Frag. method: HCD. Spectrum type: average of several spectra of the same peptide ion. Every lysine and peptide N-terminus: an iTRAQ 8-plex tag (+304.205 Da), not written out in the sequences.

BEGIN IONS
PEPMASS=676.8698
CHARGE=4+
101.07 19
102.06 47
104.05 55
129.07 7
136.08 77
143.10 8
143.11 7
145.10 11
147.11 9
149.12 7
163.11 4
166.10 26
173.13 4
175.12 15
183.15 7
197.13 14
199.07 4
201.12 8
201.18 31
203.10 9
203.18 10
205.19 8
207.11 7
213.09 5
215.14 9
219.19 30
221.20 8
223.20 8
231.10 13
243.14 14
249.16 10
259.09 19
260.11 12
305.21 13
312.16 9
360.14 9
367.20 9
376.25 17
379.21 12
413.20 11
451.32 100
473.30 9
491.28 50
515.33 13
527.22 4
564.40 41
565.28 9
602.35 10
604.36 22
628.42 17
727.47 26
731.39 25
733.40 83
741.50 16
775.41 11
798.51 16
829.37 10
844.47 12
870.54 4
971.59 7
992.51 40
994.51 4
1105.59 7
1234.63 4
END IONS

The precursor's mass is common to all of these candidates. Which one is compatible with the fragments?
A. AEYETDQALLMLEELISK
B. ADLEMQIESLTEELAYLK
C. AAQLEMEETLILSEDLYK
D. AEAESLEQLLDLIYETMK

Result: B, ADLEMQIESLTEELAYLK. How many b and y ions does each candidate match? 2 for A, 11 for B, 3 for C and 2 for D.

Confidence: 99%
Fragment assignments:
451.32,y1
564.40,y2
727.47,y3
798.51,y4
376.25,b1
491.28,b2
604.36,b3
733.40,b4
992.51,b6
1105.59,b7
1234.63,b8
173.13,internal SL-CO
197.13,internal LT-H2O
201.12,internal SL
203.10,internal TE-CO
213.09,internal TE-H2O
215.14,internal LT
231.10,internal TE
243.14,internal LE
259.09,internal EE
260.11,internal MQ
360.14,internal TEE
101.07,imm. Q
102.06,imm. E
104.05,imm. M
136.08,imm. Y
305.21,whole tag